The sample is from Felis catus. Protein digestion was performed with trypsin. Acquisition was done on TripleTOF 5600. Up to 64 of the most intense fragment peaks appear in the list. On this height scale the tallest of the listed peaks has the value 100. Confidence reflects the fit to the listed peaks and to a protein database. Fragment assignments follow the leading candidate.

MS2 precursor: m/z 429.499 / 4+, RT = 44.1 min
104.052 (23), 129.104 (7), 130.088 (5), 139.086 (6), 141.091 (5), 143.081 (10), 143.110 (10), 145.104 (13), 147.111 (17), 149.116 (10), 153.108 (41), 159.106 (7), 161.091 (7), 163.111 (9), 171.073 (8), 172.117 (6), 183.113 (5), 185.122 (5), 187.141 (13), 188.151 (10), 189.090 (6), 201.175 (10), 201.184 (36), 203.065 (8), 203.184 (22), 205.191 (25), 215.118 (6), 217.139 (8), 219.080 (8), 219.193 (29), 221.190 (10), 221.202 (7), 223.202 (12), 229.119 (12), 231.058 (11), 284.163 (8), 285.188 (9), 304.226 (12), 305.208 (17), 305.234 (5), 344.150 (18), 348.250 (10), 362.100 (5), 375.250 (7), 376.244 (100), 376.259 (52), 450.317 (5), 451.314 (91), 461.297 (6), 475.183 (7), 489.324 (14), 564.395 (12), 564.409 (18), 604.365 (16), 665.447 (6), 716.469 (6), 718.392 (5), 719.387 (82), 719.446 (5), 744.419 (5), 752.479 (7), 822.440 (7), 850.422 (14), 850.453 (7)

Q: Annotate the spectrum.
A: 104.052 (imm. M); 305.208 (tag ion); 348.250 (a1+); 362.100 (int. DDM); 376.244 (b1+); 451.314 (y1+); 475.183 (int. LDDM); 489.324 (b2+); 564.395 (y2+); 604.365 (b3+); 665.447 (y3+); 719.387 (b4+); 752.479 (y4+); 850.422 (b5+)

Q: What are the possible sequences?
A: [+304.2054]-ALDDMISTLK[+304.2054]
Est. probability: 0.99
Lower-ranked matches: none close

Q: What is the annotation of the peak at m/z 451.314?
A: The ion observed at m/z 451.314 is y1+. It represents the last residue (K), charge 1+.

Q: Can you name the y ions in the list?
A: y1, y2, y3 and y4.

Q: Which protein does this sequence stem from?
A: T-complex protein 1 subunit gamma (CCT3, A0ABI7XF76), residues 129 to 138.

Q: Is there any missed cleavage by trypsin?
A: Missed sites: 0.